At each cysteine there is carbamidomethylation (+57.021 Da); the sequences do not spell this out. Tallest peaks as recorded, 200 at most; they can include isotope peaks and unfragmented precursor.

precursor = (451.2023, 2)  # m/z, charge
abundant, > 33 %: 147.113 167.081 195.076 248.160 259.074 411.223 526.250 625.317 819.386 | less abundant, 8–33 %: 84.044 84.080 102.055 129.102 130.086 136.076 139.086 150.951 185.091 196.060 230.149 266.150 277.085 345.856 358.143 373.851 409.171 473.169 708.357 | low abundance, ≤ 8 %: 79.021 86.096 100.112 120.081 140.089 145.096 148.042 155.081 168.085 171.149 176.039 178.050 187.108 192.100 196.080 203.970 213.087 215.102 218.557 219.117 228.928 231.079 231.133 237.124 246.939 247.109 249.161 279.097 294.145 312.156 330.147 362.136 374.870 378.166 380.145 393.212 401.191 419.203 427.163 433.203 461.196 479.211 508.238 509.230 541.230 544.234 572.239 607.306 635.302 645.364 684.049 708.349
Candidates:
1. EM[Oxidation]VDYTK	99%
Error: +0.2 ppm; Species: Treponema denticola; Order taken from the database: E1-M2
Fragment annotation:
84.044 → Imm-E-H2O
84.080 → Imm-K-NH3
102.055 → a1
129.102 → y1-H2O
130.086 → y1-NH3
136.076 → Imm-Y
147.113 → y1
187.108 → internal VD-CO
213.087 → b2-CH4SO
215.102 → internal VD
219.117 → internal M[Oxidation]V-CO
230.149 → y2-H2O
231.133 → y2-NH3
247.109 → internal M[Oxidation]V
248.160 → y2
249.161 → y2 M+1
259.074 → b2-H2O
277.085 → b2
279.097 → internal DY
312.156 → b3-CH4SO
358.143 → b3-H2O
362.136 → internal M[Oxidation]VD
378.166 → y6-NH3++
380.145 → internal DYT
393.212 → y3-H2O
411.223 → y3
419.203 → prec-CH4SO++
473.169 → b4-H2O
479.211 → internal VDYT
508.238 → y4-H2O
526.250 → y4
607.306 → y5-H2O
625.317 → y5
708.357 → y6-CH4SO

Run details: Digested with trypsin. Analysis was carried out on LTQ Orbitrap. The software merged each recognised isotope cluster into one peak at charge 1.